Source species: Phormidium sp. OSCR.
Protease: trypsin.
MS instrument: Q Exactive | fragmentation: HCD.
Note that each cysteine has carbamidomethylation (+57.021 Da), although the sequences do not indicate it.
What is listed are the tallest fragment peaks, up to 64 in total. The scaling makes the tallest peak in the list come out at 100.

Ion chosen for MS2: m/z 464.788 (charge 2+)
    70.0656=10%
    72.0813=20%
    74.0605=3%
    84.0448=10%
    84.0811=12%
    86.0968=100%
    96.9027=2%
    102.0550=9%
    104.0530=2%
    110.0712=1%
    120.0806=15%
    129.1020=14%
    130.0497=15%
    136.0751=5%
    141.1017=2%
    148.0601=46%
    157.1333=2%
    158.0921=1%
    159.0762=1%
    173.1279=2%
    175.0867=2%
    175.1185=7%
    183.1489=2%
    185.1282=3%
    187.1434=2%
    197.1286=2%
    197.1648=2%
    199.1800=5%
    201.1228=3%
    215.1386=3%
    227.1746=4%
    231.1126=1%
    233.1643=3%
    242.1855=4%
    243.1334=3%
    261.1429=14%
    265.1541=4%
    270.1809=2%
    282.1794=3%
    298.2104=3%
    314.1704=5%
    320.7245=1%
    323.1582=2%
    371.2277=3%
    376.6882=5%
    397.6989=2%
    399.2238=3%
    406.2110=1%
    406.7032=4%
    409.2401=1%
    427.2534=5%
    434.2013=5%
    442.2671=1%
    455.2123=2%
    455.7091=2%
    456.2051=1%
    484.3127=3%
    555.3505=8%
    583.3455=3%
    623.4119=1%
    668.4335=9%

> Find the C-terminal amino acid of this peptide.
Glutamate [E].

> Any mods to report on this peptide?
Negative.

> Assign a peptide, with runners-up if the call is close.
#1 LKELALLE (0.99)

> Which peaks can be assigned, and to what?
84.0448 = immonium E-H2O, 84.0811 = immonium K-NH3, 86.0968 = immonium L/I, 102.0550 = immonium E, 130.0497 = y(1)-H2O, 148.0601 = y(1), 157.1333 = int LA-CO, 185.1282 = int LA, 199.1800 = int LL-CO, 227.1746 = int LL, 242.1855 = b(2), 243.1334 = y(2)-H2O, 261.1429 = y(2), 298.2104 = int LAL, 314.1704 = int ELA, 371.2277 = b(3), 427.2534 = y(4)-H2O, 442.2671 = int KELA, 484.3127 = b(4), 555.3505 = b(5), 668.4335 = b(6)